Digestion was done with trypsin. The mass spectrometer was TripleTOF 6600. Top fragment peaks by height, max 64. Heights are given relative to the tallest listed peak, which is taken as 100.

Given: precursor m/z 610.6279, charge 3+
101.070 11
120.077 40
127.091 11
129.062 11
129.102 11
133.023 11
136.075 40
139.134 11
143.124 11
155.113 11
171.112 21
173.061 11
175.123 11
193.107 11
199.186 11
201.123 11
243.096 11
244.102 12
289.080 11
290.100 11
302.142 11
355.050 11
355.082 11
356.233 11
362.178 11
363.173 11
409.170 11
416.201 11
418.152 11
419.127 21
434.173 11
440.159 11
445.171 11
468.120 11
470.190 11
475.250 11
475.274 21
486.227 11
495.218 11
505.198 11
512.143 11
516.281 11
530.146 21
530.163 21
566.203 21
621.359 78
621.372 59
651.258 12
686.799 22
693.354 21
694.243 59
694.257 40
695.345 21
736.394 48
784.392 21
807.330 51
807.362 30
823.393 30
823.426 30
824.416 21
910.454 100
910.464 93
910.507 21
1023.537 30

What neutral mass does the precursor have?
1828.862 Da, where the mass equals 3 times (m/z − 1.00728).

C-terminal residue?
K, lysine.

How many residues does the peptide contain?
15 residues long.

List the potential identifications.
QC[Carbamidomethyl]EEFLISSDPTYLK - high

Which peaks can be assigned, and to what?
910.45 = y8, 621.36 = y5, 807.33 = b6, 736.39 = y6, 136.08 = imm. Y, 694.26 = b5, 823.43 = y7, 1023.54 = y9, 419.13 = internal C[Carbamidomethyl]EE, 530.16 = b4-NH3, 566.20 = internal C[Carbamidomethyl]EEF, 824.42 = y7 isotope, 101.07 = a1, 129.10 = y1-H2O, 290.10 = internal SSD, 362.18 = internal PTY, 418.15 = b3

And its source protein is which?
Beta-galactosidase (VitviT2T_015009, A0ABY9CMQ8), residues 339 to 353 (not unique: other genes encoding it, 2).

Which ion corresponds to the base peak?
What appears at m/z 910.454 is y8, namely the last 8 residues (SSDPTYLK), charge 1+.

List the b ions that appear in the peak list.
b3, b5 and b6.